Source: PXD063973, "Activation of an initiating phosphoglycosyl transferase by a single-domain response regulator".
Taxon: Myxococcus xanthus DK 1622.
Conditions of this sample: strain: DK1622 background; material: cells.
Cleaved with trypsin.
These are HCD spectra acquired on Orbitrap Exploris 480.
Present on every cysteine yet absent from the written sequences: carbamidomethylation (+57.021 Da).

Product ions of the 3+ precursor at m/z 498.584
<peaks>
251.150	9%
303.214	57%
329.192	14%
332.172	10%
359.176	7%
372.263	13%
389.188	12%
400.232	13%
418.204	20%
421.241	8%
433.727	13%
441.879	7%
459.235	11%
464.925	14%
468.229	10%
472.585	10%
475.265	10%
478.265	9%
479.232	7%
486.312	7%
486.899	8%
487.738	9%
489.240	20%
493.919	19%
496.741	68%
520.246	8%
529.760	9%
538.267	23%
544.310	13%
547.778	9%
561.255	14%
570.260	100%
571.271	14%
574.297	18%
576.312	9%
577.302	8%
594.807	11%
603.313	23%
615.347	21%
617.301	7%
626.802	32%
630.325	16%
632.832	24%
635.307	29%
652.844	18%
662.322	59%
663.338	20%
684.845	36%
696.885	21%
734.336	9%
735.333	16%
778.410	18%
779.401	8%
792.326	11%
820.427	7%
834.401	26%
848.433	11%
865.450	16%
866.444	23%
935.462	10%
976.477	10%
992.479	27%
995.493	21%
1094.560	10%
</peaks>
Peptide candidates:
1) GIALM(+15.99)GTGNSTGDKR (prob. 99%)
Modifications: oxidation on M5 | Calculated mass: 1492.7304 Da | Source protein: Cell division protein FtsZ (ftsZ, Q1D0T7) | Position in protein: 221-235 | Protein's organism: Myxococcus xanthus | Residues the ladder does not order: G1-I2, G8-N9, G12-D13, K14-R15
Ion assignments: 570.26 (y11²⁺); 496.74 (y10²⁺); 662.32 (y13²⁺); 303.21 (y2); 626.80 (y12²⁺); 992.48 (y10); 834.40 (y8); 418.20 (y12³⁺); 663.34 (y6); 630.33 (y13-CH4SO²⁺); 561.26 (y11-H2O²⁺); 400.23 (y3-H2O); 389.19 (internal-ALM(+15.99)G); 594.81 (y12-CH4SO²⁺); 935.46 (y9); 468.23 (y9²⁺); 475.27 (y4); 332.17 (y6²⁺); 576.31 (y5); 487.74 (y10-H2O²⁺)